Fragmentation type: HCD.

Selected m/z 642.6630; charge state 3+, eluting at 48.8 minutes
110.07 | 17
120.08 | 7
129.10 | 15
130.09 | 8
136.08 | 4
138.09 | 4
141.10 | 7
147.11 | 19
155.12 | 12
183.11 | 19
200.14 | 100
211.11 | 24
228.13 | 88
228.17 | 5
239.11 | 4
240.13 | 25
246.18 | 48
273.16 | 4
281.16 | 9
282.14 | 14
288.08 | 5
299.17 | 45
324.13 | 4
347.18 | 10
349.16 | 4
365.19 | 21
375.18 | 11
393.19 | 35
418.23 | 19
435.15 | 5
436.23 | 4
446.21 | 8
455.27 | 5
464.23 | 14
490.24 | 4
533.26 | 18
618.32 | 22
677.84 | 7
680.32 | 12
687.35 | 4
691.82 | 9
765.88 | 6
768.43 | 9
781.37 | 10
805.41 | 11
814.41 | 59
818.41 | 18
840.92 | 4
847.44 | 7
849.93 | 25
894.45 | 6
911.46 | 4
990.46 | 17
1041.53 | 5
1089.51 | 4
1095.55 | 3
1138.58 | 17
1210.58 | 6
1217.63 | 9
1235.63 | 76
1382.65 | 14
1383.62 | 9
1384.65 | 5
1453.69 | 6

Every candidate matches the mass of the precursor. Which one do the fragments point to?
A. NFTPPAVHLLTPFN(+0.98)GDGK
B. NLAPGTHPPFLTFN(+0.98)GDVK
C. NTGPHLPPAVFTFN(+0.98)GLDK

The answer is B, NLAPGTHPPFLTFN(+0.98)GDVK.

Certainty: 99%
Ions assigned: [(110.07, "imm H"), (120.08, "imm F"), (129.10, "y1-18"), (130.09, "y1-17"), (147.11, "y1"), (200.14, "a2"), (211.11, "b2-17"), (228.13, "b2"), (228.17, "y2-18"), (239.11, "internal TH"), (246.18, "y2"), (281.16, "b3-18"), (282.14, "b3-17"), (288.08, "internal N(+0.98)GD"), (299.17, "b3"), (393.19, "internal PGTH"), (418.23, "y4"), (435.15, "internal FN(+0.98)GD"), (455.27, "internal PPFL"), (490.24, "internal PGTHP"), (533.26, "y5"), (618.32, "y11^2+"), (677.84, "y12-18^2+"), (680.32, "y6"), (765.88, "y14^2+"), (781.37, "y7"), (805.41, "y15-18^2+"), (814.41, "y15^2+"), (840.92, "y16-18^2+"), (849.93, "y16^2+"), (894.45, "y8"), (1041.53, "y9"), (1138.58, "y10"), (1217.63, "y11-18"), (1235.63, "y11")]